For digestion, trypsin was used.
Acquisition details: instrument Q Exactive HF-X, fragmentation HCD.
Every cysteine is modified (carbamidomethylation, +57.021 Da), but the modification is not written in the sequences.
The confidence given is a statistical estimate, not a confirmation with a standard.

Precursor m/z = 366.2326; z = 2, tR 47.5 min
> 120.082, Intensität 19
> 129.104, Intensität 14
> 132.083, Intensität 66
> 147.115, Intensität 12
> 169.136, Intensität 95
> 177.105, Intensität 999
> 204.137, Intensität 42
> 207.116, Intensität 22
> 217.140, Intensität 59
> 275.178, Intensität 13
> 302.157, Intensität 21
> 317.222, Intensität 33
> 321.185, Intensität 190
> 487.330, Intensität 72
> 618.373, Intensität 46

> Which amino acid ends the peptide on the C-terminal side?
Lysine, written K.

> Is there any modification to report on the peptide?
Negative.

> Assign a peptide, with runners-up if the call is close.
LMGLLGK
Confidence in the match: 99%

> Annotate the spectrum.
129.104 y1-H2O, 147.115 y1, 204.137 y2, 217.140 a2, 302.157 b3, 317.222 y3, 487.330 y5, 618.373 y6

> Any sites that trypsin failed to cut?
Missed cleavages: none.

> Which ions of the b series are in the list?
b3.

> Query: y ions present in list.
y1, y2, y3, y5 and y6.